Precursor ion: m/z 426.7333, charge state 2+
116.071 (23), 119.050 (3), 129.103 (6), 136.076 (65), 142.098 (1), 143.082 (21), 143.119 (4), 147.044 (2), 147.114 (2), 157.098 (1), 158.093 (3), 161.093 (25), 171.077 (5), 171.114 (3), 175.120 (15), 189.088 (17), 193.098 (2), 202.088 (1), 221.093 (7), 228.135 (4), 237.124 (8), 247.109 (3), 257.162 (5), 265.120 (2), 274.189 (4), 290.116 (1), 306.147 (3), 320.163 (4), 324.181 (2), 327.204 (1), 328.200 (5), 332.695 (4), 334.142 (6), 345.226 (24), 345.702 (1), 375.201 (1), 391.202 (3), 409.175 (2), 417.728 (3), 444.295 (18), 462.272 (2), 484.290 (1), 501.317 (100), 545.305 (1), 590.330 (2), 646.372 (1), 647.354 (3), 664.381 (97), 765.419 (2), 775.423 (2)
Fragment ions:
175.120: y1 +R
274.189: y2 +V
345.226: y3 +A
444.295: y4 +V
501.317: y5 +G
664.381: y6 +Y
332.695: y6++
189.088: b2 +ST
409.175: b4 +YG
158.093: y1-NH3
257.162: y2-NH3
328.200: y3-NH3
484.290: y5-NH3
647.354: y6-NH3
324.181: y6-NH3++
171.077: b2-H2O
334.142: b3-H2O
161.093: a2
417.728: prec-H2O++
129.103: internal GV-CO
143.119: internal VA-CO
157.098: internal GV
171.114: internal VA
193.098: internal YG-CO
221.093: internal YG
228.135: internal GVA
237.124: internal TY-CO
247.109: internal TY-H2O
265.120: internal TY
320.163: internal YGV
327.204: internal GVAV
391.202: internal YGVA
136.076: imm Y
Best match: STYGVAVR
Reliability: 99%
Close rivals: n/a
PTMs: none
Calculated mass: 851.4501 Da
Bond coverage: 6 of 7
Observed mass: 851.452 Da
Residues the ladder does not order: S1-T2

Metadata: In terms of species, the sample is from Homo sapiens. Ion dissociation was performed by HCD.